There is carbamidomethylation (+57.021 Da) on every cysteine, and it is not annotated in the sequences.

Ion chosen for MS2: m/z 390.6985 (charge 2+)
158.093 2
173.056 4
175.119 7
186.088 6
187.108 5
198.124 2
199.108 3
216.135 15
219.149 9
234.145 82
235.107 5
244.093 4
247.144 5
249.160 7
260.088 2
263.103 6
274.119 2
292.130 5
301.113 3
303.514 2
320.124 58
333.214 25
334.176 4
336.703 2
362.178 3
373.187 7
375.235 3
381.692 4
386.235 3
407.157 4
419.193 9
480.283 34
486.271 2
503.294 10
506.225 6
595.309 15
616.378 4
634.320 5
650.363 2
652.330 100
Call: GAGDFVSK
Match confidence: high, 99%
Could also be: none close
Chemical formula: C34H53N9O12
Error: +1.4 ppm
Explained intensity: 84%
Backbone bonds with an ion: 5 of 7
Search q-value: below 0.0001
Species: Ruegeria pomeroyi
Precursor neutral mass: 779.382 Da
Residues whose order the peaks leave open: G1-A2, S7-K8
Assignments:
y2: 234.145
y3: 333.214
y4: 480.283
y5: 595.309
y6: 652.330
b3: 186.088
b4: 301.113
y2-H2O: 216.135
y6-H2O: 634.320
a3: 158.093
p-H2O(2+): 381.692
int(GD): 173.056
int(VS): 187.108
int(FV-CO): 219.149
int(DF-CO): 235.107
int(AGD): 244.093
int(FV): 247.144
int(DF): 263.103
int(GDF): 320.124
int(FVS): 334.176
int(GDFV): 419.193

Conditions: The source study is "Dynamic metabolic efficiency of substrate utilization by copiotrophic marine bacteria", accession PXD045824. The study's record names Alteromonas macleodii and Ruegeria pomeroyi DSS-3. Experimental condition: strain: DSS-3; material: cells; medium: acetate. Proteolytic enzyme: trypsin. The instrument was Orbitrap Fusion.